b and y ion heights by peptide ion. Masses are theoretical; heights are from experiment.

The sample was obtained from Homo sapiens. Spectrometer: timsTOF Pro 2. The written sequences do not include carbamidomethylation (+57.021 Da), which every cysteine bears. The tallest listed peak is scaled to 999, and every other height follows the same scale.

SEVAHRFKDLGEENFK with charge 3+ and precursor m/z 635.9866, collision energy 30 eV
294.18 740 y2
408.22 306 y3
414.21 952 b7 2+
478.26 670 b8 2+
537.27 494 y4
592.31 999 b10 2+
613.81 740 y10 2+
620.83 870 b11 2+
666.31 329 y5
723.33 282 y6
749.87 118 b13 2+
795.90 835 y13 2+
806.89 588 b14 2+
836.41 118 y7
845.44 458 y14 2+
955.51 165 b8
1079.54 458 y9

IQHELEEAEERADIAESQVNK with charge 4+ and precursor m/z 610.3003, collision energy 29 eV
288.16 276 y5 2+
352.68 239 y6 2+
360.22 145 y3
379.21 363 b3
440.21 360 b7 2+
475.73 236 b8 2+
488.28 148 y4
508.25 173 b4
575.31 430 y5
615.83 206 y11 2+
621.34 182 b5
680.35 327 y12 2+
704.36 866 y6
744.87 584 y13 2+
750.38 515 b6
775.39 288 y7
775.86 627 b13 2+
780.39 493 y14 2+
832.40 999 b14 2+
844.91 182 y15 2+
867.92 612 b15 2+
879.42 288 b7
888.48 118 y8
909.43 254 y16 2+
932.44 297 b16 2+
950.46 218 b8
965.97 64 y17 2+
975.96 233 b17 2+
1003.51 133 y9
1074.54 76 y10
1208.54 30 b10

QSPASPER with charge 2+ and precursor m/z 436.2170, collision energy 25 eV
401.21 692 y3
488.25 423 y4
559.28 490 y5
656.34 999 y6
743.37 672 y7

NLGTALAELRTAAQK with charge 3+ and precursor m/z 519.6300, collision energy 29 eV
275.17 281 y2
394.24 277 y7 2+
417.25 285 y4
494.28 268 y9 2+
550.82 238 y10 2+
586.34 350 y11 2+
636.87 558 y12 2+
665.38 999 y13 2+
674.39 108 y6
721.92 225 y14 2+
770.40 242 b8
787.48 238 y7
916.52 333 y8
987.56 95 y9
1100.64 363 y10
1171.68 143 y11

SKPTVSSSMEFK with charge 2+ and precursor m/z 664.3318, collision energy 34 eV
294.18 143 y2
513.30 443 b5
641.30 306 y5
728.33 122 y6
774.40 224 b8
815.36 535 y7
905.44 209 b9
914.43 428 y8
1015.48 275 y9
1034.48 229 b10
1112.53 999 y10

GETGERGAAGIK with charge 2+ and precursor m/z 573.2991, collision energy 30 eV
317.22 423 y3
388.26 922 y4
516.31 487 y6
758.34 179 b8
829.38 141 b9
886.40 973 b10
959.53 602 y10
999.49 999 b11

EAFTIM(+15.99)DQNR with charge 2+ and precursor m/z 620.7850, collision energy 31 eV
417.22 714 y3
449.20 400 b4
532.25 371 y4
679.28 752 y5
792.37 638 y6
893.41 999 y7
1040.48 314 y8
1111.52 894 y9